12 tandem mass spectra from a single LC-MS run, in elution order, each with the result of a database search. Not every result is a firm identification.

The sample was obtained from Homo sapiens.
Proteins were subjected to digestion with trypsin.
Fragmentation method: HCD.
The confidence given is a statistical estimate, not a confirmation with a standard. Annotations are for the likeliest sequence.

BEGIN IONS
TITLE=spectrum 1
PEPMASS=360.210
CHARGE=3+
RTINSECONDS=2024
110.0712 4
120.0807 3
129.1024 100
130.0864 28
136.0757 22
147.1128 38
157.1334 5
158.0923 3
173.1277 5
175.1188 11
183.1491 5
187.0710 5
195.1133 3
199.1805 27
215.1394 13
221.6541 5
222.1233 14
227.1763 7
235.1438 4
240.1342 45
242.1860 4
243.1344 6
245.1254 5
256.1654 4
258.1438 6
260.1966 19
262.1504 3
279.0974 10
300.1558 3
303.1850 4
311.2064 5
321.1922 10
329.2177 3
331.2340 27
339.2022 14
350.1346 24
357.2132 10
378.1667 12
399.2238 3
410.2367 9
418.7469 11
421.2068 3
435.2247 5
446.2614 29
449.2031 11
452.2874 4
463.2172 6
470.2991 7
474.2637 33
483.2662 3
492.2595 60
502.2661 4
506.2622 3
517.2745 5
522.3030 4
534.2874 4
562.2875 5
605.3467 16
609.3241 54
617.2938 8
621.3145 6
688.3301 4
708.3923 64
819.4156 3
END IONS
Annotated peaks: 147.11 y1 +K, 260.20 y2 +L, 331.23 y3 +A, 446.26 y4 +D, 609.32 y5 +Y, 708.39 y6 +V, 418.75 y7(2+) +K, 483.27 y8(2+) +E, 243.13 b2 +LE, 470.30 b4 +KV, 129.10 y1-H2O, 130.09 y1-NH3, 242.19 y2-H2O, 410.24 y7-NH3(2+), 474.26 y8-H2O(2+), 452.29 b4-H2O, 215.14 a2, 187.07 internal-DA, 240.13 internal-EK-H2O, 258.14 internal-EK, 279.10 internal-YD, 300.16 internal-DAL, 339.20 internal-EKV-H2O, 350.13 internal-YDA, 357.21 internal-EKV, 378.17 internal-VYD, 449.20 internal-VYDA, 463.22 internal-YDAL, 506.26 internal-KVYD, 136.08 imm. Y
Proposed peptide: LEKVYDALK
Probability: 99%
Mods: none
Cleavages seen: 8 of 8

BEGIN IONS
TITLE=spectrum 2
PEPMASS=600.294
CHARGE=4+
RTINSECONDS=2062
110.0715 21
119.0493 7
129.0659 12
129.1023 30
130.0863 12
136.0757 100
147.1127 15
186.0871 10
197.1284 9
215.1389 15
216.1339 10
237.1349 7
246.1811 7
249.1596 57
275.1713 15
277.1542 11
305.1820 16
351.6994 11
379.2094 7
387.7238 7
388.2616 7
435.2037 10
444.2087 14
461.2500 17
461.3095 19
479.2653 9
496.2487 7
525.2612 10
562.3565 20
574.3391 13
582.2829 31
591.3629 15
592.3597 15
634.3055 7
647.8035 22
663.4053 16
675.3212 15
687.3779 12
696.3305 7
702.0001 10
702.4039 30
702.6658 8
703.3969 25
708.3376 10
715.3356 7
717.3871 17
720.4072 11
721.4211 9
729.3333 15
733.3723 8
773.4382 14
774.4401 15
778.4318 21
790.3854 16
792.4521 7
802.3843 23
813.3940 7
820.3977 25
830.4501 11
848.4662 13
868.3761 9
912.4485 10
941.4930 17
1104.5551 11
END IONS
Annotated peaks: 147.11 y1 +K, 246.18 y2 +V, 461.31 y4 +SK, 562.36 y5 +T, 663.41 y6 +T, 778.43 y7 +N[Deamidated], 941.49 y8 +Y, 1104.56 y9 +Y, 675.32 y11(2+) +NM, 277.15 b2 +YI, 813.39 b7, 912.45 b8 +V, 525.26 b9(2+) +H, 582.28 b10(2+) +N, 647.80 b11(2+) +M, 729.33 b12(2+) +Y, 868.38 b14(2+) +YN[Deamidated], 129.10 y1-H2O, 130.09 y1-NH3, 249.16 a2, 216.13 internal-SK, 237.13 internal-VH, 110.07 imm. H, 136.08 imm. Y
Proposed peptide: YIENHGVVHNMYYN[Deamidated]TTSKVK
Probability: 99%
Mods: deamidation on N14
Cleavages seen: 13 of 19

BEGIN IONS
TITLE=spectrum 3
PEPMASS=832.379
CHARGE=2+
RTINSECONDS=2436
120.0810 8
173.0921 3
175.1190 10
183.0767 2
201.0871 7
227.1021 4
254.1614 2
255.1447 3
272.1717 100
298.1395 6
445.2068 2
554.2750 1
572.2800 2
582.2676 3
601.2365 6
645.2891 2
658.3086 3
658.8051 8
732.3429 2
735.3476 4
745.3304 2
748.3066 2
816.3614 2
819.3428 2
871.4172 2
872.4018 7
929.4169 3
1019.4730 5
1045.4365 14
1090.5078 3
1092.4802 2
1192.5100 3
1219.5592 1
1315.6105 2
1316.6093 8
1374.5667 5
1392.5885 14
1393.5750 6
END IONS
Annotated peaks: 175.12 y1 +R, 272.17 y2 +P, 572.28 y5 +ANN[Deamidated], 735.35 y6 +Y, 872.40 y7 +H, 1019.47 y8 +F, 1090.51 y9 +A, 1219.56 y10 +E, 1316.61 y11 +P, 658.81 y11(2+), 732.34 y12(2+) +F, 201.09 b2 +EA, 445.21 b4 +FP, 645.29 b6 +EA, 929.42 b8 +FH, 1092.48 b9 +Y, 582.27 b10(2+) +A, 1392.59 b12 +NN[Deamidated], 745.33 b13(2+) +P, 254.16 y2-H2O, 255.14 y2-NH3, 183.08 b2-H2O, 1374.57 b12-H2O, 173.09 a2, 227.10 internal-PE, 298.14 internal-PEA, 120.08 imm. F
Proposed peptide: EAFPEAFHYANN[Deamidated]PR
Probability: 99%
Mods: deamidation on N12
Cleavages seen: 11 of 13

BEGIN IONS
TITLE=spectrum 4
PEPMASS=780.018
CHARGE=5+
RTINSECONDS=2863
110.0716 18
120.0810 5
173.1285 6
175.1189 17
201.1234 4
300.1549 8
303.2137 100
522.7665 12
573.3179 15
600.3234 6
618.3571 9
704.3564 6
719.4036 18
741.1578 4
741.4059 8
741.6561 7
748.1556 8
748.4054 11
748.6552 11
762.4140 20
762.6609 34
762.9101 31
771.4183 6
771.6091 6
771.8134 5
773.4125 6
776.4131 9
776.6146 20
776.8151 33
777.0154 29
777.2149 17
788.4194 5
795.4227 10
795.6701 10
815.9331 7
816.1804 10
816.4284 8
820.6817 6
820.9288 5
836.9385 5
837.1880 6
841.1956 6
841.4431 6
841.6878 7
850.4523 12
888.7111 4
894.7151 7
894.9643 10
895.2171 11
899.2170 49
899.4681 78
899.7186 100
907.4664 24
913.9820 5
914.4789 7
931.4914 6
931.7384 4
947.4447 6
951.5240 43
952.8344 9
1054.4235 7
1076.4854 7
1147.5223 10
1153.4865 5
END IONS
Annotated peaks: 175.12 y1 +R, 303.21 y2 +K, 618.36 y5 +TVD, 719.40 y6 +T, 850.45 y7 +M, 907.47 y8 +G, 522.77 y9(2+) +H, 201.12 b2 +TV, 913.98 b16(2+), 951.52 b25(3+), 173.13 a2, 776.41 p-H2O(5+), 776.61 p-NH3(5+), 110.07 imm. H, 776.82 p-NH3(5+) isotope, 777.02 p-NH3(5+) 2nd isotope, 777.21 p-NH3(5+) 3rd isotope, 914.48 b16(2+) isotope
Proposed peptide: TVGYLRESIARNHLTDRLNLIITSDHGMTTVDKR
Probability: 90%
Mods: none
Cleavages seen: 9 of 33

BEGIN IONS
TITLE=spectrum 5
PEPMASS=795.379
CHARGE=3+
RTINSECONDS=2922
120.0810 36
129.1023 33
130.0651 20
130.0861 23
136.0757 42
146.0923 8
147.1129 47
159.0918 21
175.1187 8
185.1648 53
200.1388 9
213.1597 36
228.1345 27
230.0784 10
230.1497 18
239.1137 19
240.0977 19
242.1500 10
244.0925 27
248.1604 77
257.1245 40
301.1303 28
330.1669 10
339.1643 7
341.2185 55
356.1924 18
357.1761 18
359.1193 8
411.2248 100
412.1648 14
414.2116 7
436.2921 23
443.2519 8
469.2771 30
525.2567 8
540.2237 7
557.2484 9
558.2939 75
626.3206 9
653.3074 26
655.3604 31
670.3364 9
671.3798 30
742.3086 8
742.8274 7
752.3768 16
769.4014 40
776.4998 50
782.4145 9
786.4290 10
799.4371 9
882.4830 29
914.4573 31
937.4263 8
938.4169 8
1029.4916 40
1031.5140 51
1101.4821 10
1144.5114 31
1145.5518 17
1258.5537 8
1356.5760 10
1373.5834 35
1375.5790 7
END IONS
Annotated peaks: 147.11 y1 +K, 248.16 y2 +T, 411.22 y3 +Y, 558.29 y4 +F, 671.38 y5 +L, 799.44 y6 +Q, 914.46 y7 +D, 1029.49 y8 +D, 1144.51 y9 +D, 1258.55 y10 +N, 1373.58 y11 +D, 213.16 b2 +IV, 341.22 b3 +Q, 469.28 b4 +Q, 655.36 b5 +W, 769.40 b6 +N, 882.48 b7 +L, 129.10 y1-H2O, 130.09 y1-NH3, 230.15 y2-H2O, 782.41 y6-NH3, 1356.58 y11-NH3, 752.38 b6-NH3, 185.16 a2, 200.14 internal-VQ-CO, 228.13 internal-VQ, 230.08 internal-DN, 242.15 internal-LQ, 244.09 internal-QD, 257.12 internal-QQ, 301.13 internal-WN, 356.19 internal-VQQ, 357.18 internal-LQD, 359.12 internal-DDQ, 414.21 internal-WNL, 557.25 internal-QQWN, 120.08 imm. F, 136.08 imm. Y, 159.09 imm. W
Proposed peptide: IVQQWNLQDNDDDQLFYTK via the M+1 peak
Probability: 90%
Mods: none
Cleavages seen: 17 of 18

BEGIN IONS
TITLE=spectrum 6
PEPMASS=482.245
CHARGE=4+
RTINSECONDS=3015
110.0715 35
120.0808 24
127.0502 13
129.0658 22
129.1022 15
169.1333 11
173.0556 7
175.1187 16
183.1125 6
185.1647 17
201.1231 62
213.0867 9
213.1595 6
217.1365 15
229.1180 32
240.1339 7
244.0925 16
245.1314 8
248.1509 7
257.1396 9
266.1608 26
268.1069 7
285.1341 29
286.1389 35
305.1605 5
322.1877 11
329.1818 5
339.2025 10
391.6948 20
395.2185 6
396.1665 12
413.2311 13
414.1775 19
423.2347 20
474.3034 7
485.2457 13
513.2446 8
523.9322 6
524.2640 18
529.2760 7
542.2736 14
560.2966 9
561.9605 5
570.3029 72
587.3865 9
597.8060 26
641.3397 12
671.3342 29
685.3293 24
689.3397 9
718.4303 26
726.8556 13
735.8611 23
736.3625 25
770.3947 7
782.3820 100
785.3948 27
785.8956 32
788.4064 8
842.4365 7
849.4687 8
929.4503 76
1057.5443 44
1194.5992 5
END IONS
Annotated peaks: 175.12 y1 +R, 322.19 y2 +F, 423.23 y3 +T, 570.30 y4 +F, 685.33 y5 +N[Deamidated], 782.38 y6 +P, 391.69 y6(2+), 929.45 y7 +F, 1057.54 y8 +K, 529.28 y8(2+), 1194.60 y9 +H, 597.81 y9(2+), 671.33 y10(2+) +F, 735.86 y11(2+) +E, 785.39 y12(2+) +V, 523.93 y12(3+), 129.07 b2 +AG, 244.09 b3 +D, 305.16 y2-NH3, 726.86 y11-H2O(2+), 173.06 internal-GD, 185.16 internal-LV-CO, 201.12 internal-DL-CO, 213.09 internal-PN[Deamidated], 213.16 internal-LV, 229.12 internal-DL, 257.14 internal-FH-CO, 266.16 internal-HK, 285.13 internal-FH, 286.14 internal-GDL, 396.17 internal-EFH-H2O, 413.23 internal-FHK, 414.18 internal-EFH, 513.24 internal-VEFH, 542.27 internal-EFHK, 560.30 internal-FHKF, 110.07 imm. H, 120.08 imm. F, 736.36 y11(2+) isotope, 785.90 y12(2+) isotope
Proposed peptide: AGDLVEFHKFPN[Deamidated]FTFR
Probability: 99%
Mods: deamidation on N12
Cleavages seen: 14 of 15

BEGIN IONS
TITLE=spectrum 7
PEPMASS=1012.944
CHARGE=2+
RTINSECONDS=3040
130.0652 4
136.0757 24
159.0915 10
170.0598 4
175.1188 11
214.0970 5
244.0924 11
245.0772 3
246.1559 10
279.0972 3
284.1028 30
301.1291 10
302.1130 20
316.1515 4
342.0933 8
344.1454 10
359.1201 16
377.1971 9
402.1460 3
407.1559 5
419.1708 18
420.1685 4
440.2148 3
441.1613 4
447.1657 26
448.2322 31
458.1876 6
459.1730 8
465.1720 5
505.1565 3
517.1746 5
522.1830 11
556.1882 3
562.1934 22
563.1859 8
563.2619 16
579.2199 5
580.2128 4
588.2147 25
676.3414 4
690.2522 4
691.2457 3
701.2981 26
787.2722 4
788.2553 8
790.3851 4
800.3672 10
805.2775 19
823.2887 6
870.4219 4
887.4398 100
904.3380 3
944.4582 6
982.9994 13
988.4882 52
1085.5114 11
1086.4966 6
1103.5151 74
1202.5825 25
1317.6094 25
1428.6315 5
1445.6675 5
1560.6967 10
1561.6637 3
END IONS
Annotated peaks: 175.12 y1 +R, 246.16 y2 +A, 377.20 y3 +M, 448.23 y4 +A, 563.26 y5 +D, 676.34 y6 +L, 790.39 y7 +N, 887.44 y8 +P, 988.49 y9 +T, 1103.52 y10 +D, 1202.58 y11 +V, 1317.61 y12 +D, 1445.67 y13 +Q, 1560.70 y14 +D, 301.13 b2 +WN, 579.22 b4 +YD, 1085.51 y10-H2O, 1086.50 y10-NH3, 1428.63 y13-NH3, 284.10 b2-NH3, 447.17 b3-NH3, 562.19 b4-NH3, 690.25 b5-NH3, 805.28 b6-NH3, 904.34 b7-NH3, 244.09 internal-DQ, 279.10 internal-YD, 316.15 internal-VDT, 359.12 internal-DQD, 407.16 internal-YDQ, 440.21 internal-PNLD, 458.19 internal-DQDV, 522.18 internal-YDQD, 136.08 imm. Y, 159.09 imm. W
Proposed peptide: WNYDQDVDTPNLDAMAR via the M+1 peak
Probability: 90%
Mods: none
Cleavages seen: 15 of 16

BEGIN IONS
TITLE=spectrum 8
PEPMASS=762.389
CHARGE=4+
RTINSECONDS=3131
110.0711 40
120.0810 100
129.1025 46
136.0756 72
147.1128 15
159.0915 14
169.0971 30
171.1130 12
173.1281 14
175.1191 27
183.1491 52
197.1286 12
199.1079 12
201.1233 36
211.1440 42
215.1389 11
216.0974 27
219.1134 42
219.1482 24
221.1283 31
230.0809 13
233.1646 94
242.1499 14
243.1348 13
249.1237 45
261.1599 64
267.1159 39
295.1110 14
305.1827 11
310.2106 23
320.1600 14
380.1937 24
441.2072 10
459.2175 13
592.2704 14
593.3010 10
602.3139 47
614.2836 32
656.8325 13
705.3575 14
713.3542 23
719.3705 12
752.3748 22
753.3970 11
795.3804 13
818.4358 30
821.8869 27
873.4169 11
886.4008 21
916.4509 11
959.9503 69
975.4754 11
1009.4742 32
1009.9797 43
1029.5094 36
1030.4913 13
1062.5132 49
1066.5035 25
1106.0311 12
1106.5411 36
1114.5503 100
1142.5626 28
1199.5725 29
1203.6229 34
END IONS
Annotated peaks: 175.12 y1 +R, 614.28 y5, 713.35 y6 +V, 975.48 y8 +YV, 1062.51 y9 +S, 1199.57 y10 +H, 656.83 y11(2+) +L, 821.89 y14(2+) +NTD, 886.40 y15(2+) +E, 959.95 y16(2+) +F, 1009.47 y17(2+) +V, 1114.55 y19(2+) +PI, 261.16 b2 +IF, 719.37 b7, 818.44 b8 +V, 795.38 y7-NH3, 1106.03 y19-NH3(2+), 233.16 a2, 183.15 internal-PI-CO, 197.13 internal-VP, 211.14 internal-PI, 216.10 internal-SQ, 310.21 internal-VPI, 110.07 imm. H, 120.08 imm. F, 136.08 imm. Y, 1009.98 y17(2+) isotope, 1106.54 y19-NH3(2+) isotope
Proposed peptide: IFVGSSQVPIVFENTDLHSYVVMNHGR via the M+1 peak
Probability: 90%
Mods: none
Cleavages seen: 14 of 26

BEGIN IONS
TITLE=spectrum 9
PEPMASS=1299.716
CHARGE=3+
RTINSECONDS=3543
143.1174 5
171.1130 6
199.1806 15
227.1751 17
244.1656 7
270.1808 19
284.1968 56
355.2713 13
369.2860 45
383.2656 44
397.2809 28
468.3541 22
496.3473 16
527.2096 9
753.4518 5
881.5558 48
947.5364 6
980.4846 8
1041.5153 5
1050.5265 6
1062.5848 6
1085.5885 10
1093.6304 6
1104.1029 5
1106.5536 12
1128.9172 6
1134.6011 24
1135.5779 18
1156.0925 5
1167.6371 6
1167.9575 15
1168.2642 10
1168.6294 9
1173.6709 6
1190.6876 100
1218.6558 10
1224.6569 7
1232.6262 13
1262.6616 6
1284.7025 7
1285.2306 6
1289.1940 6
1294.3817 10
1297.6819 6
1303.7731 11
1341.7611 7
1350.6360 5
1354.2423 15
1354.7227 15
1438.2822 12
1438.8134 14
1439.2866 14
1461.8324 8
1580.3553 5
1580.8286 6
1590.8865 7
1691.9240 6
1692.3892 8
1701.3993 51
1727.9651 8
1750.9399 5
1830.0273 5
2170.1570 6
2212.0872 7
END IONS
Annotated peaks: 244.17 y2 +PK, 881.56 y8, 1093.63 y10 +PD, 1190.69 y11 +P, 1303.77 y12 +L, 1461.83 y14 +SA, 1590.89 y15 +E, 1691.92 y16 +T, 2170.16 y20, 1085.59 y20(2+), 1284.70 y24(2+), 1438.28 y27(2+) +GHL, 1701.40 y32(2+), 1750.94 y33(2+) +V, 227.18 b2 +LL, 284.20 b3 +G, 397.28 b4 +I, 496.35 b5 +V, 1727.97 b17, 1218.66 b23(2+), 1297.68 b25(2+) +SA, 1354.24 b26(2+) +L, 1173.67 y11-NH3, 1692.39 y32-H2O(2+), 199.18 a2, 369.29 a4, 468.35 a5, 143.12 internal-LG-CO, 171.11 internal-LG, 270.18 internal-GIV, 383.27 internal-LGIV, 527.21 internal-PEAND
Proposed peptide: LLGIVPEANDGHLATLLPMLHTESALPPDGRPTLLPK
Probability: 90%
Mods: none
Cleavages seen: 15 of 36

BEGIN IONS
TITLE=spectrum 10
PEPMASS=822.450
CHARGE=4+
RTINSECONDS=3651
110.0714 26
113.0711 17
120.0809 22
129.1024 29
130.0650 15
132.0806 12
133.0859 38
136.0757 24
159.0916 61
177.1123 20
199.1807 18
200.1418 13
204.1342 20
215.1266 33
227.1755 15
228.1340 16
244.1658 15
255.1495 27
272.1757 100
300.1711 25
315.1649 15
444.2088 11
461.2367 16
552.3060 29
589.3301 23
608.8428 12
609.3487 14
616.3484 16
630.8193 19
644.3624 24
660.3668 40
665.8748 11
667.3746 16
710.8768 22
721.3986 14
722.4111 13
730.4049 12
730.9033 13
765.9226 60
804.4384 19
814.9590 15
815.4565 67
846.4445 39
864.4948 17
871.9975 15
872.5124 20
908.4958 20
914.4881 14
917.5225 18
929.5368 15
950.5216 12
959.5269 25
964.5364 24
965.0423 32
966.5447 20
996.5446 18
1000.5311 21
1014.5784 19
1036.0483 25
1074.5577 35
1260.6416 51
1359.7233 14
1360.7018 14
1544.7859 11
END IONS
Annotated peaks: 204.13 y2 +GK, 461.24 y4 +QE, 589.33 y5 +K, 660.37 y6 +A, 846.44 y7 +W, 959.53 y8 +L, 1074.56 y9 +D, 1260.64 y10 +W, 630.82 y10(2+), 1544.79 y13 +NAV, 914.49 y16(2+) +AVL, 1000.53 y18(2+) +TA, 1036.05 y19(2+) +A, 996.54 y28(3+), 300.17 b2 +WI, 966.54 b9, 552.31 b10(2+) +H, 608.84 b11(2+) +L, 644.36 b12(2+) +A, 730.40 b14(2+) +TA, 765.92 b15(2+) +A, 815.46 b16(2+) +V, 872.00 b17(2+) +L, 964.54 b19(2+) +NA, 129.10 y1-H2O, 315.16 y3-H2O, 444.21 y4-NH3, 721.40 b14-H2O(2+), 272.18 a2, 228.13 internal-LN, 110.07 imm. H, 159.09 imm. W, 609.35 b11(2+) isotope, 730.90 b14(2+) isotope, 965.04 b19(2+) isotope
Proposed peptide: WIGPEKGVVHLATAAVLNAVWDLWAKQEGK
Probability: 99%
Mods: none
Cleavages seen: 18 of 29

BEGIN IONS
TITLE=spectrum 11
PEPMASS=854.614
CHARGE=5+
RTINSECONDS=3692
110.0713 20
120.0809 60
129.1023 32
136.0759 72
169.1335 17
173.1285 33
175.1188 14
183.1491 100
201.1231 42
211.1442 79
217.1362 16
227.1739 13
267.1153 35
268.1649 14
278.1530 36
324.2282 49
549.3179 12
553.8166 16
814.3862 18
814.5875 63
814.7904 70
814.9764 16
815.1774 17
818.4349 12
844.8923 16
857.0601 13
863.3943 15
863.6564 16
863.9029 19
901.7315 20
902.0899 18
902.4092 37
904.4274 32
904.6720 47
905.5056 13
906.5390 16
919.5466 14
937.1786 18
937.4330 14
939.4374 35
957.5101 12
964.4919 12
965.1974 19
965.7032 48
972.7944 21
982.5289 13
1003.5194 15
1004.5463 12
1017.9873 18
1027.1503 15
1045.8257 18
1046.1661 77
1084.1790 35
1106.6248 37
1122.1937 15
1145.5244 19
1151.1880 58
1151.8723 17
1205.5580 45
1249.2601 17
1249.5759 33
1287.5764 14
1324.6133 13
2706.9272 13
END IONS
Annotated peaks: 278.15 y2 +MK, 901.73 y23(3+), 939.44 y24(3+) +I, 1045.83 y27(3+) +GYV, 814.39 y35(5+), 201.12 b2 +VT, 818.43 b7, 129.10 y1-H2O, 173.13 a2, 110.07 imm. H, 120.08 imm. F, 136.08 imm. Y, 814.59 y35(5+) isotope, 814.79 y35(5+) 2nd isotope, 1046.17 y27(3+) isotope
Proposed peptide: VTPLLMYSDLGYVIHGRINVQFNNGEHGFDNKDMDMK via the M+1 peak
Probability: 55%

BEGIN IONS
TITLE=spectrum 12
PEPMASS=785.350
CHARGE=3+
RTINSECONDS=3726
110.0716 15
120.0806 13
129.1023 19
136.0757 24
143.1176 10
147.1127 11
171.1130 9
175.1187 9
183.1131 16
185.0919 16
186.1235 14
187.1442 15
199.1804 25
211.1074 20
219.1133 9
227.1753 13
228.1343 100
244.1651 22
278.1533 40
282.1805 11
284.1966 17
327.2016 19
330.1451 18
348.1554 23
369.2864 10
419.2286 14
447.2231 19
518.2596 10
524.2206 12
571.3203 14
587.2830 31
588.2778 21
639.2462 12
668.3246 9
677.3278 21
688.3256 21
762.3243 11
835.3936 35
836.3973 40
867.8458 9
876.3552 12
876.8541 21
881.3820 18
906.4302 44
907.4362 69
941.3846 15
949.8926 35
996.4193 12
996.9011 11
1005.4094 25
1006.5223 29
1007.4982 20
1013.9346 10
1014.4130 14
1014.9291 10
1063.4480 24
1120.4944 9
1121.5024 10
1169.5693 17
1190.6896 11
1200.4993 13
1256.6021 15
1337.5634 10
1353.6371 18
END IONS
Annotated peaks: 147.11 y1 +K, 278.15 y2 +M, 524.22 y4 +MD, 639.25 y5 +D, 881.38 y7 +NK, 996.42 y8 +D, 1200.50 y10 +GF, 1337.56 y11 +H, 762.32 y13(2+) +GE, 876.36 y15(2+) +NN, 949.89 y16(2+) +F, 1013.93 y17(2+) +Q, 1063.45 y18(2+) +V, 1120.49 y19(2+) +N, 228.13 b2 +IN, 327.20 b3 +V, 129.10 y1-H2O, 867.85 y15-NH3(2+), 941.38 y16-NH3(2+), 1005.41 y17-NH3(2+), 211.11 b2-NH3, 110.07 imm. H, 120.08 imm. F, 876.85 y15(2+) isotope
Proposed peptide: INVQFNNGEHGFDNKDMDMK via the M+1 peak
Probability: 90%
Mods: none
Cleavages seen: 14 of 19